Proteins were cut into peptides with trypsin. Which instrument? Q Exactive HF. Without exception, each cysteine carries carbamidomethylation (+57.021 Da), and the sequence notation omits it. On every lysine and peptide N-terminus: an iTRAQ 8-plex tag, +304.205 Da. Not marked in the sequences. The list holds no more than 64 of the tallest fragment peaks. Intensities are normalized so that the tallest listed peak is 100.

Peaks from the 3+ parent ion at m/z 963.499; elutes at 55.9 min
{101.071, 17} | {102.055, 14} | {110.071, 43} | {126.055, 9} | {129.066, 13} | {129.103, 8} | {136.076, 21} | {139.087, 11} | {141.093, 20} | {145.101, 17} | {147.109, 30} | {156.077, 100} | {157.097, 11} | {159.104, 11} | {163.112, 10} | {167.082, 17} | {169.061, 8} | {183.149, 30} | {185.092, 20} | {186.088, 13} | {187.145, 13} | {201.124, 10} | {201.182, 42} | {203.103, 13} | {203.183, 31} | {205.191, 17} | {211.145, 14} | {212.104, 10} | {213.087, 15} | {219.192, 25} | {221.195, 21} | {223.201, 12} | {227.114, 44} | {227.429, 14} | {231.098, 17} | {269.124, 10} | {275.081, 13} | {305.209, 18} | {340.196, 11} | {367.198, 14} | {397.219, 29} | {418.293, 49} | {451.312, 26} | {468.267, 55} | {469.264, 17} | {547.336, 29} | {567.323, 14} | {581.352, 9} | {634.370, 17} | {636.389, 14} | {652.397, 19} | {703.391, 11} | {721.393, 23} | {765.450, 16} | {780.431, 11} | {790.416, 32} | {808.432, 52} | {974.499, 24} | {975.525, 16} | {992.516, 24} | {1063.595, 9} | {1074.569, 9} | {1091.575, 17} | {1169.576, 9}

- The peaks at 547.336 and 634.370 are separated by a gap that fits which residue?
  Delta = 87.034; match: serine (S) (residue mass 87.032).

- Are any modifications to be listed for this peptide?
  No, none.

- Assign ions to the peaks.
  {"101.071": "Imm-Q", "102.055": "Imm-E", "110.071": "Imm-H", "156.077": "y1", "227.114": "y2", "340.196": "y3", "397.219": "y4", "418.293": "b1", "547.336": "b2", "567.323": "y6", "634.370": "b3", "703.391": "b4-H2O", "721.393": "b4", "790.416": "b5-H2O", "808.432": "b5", "974.499": "b7-H2O", "992.516": "b7", "1063.595": "a8", "1091.575": "b8"}

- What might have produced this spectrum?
  #1 IESSSPSVTEGQTLDLNCVVAGLAH - high, 90%